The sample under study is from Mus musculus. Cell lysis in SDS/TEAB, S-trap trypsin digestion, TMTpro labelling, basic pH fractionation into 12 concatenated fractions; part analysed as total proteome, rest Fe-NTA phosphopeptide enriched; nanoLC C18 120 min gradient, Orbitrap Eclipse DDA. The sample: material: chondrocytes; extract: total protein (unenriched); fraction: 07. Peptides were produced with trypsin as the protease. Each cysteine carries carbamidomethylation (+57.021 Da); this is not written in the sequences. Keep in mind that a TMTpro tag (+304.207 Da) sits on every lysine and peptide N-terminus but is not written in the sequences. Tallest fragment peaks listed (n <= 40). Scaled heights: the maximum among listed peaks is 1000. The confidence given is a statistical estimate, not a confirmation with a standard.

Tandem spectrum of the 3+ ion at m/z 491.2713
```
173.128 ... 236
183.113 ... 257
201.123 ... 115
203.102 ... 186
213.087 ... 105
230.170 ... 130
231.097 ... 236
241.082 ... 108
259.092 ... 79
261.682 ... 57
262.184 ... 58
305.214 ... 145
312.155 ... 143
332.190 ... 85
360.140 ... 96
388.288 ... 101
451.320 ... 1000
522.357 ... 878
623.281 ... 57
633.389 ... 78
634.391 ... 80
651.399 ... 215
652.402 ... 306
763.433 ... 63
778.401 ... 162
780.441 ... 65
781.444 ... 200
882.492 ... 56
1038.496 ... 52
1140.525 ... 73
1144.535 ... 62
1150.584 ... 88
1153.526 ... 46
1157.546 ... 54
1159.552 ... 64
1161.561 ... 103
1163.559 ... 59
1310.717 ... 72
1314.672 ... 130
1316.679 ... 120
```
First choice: RSDDNEK, likely / QEEEEAK via the M+1 peak, unlikely
Another sequence also explains some of the peaks.
Observed mass: 1470.792 Da
Assignments (first sequence): tag ion 305.214 | b(3)(2+) 332.190 | y(1) 451.320 | b(4) 778.401